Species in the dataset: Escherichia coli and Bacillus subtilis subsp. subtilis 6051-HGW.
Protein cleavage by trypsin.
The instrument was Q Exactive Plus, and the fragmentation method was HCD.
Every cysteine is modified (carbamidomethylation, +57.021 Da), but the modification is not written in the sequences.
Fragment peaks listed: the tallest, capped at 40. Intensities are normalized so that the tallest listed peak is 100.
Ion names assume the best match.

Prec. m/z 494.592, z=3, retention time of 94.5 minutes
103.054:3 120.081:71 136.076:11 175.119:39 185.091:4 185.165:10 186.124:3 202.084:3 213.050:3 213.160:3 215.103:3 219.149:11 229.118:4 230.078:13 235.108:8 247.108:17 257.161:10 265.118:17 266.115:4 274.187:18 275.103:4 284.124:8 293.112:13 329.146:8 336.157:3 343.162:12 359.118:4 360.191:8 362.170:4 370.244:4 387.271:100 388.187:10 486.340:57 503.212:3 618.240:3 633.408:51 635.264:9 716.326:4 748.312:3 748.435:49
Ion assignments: 175.12 is y1; 274.19 is y2; 387.27 is y3; 486.34 is y4; 633.41 is y5; 748.44 is y6; 293.11 is b2; 635.26 is b5; 257.16 is y2-17; 370.24 is y3-17; 275.10 is b2-18; 388.19 is b3-18; 503.21 is b4-18; 618.24 is b5-17; 716.33 is b6-18; 265.12 is a2; 185.17 is int(VI-28); 202.08 is int(DN-28); 213.16 is int(VI); 215.10 is int(VD); 229.12 is int(ID); 230.08 is int(DN); 329.15 is int(DNV); 343.16 is int(IDN); 362.17 is int(VDF); 120.08 is imm F; 136.08 is imm Y
Proposed sequence: EYIDNVDFVIVR
Match probability: 99%
Theoretical neutral mass: 1480.7562 Da
Intensity explained: 87%
Bonds covered: 8 of 11
Protein: 3-isopropylmalate dehydrogenase (leuB, P05645)
Protein positions: 123-134
Species: Bacillus subtilis
Residues the ladder does not order: E1-Y2, I3-N5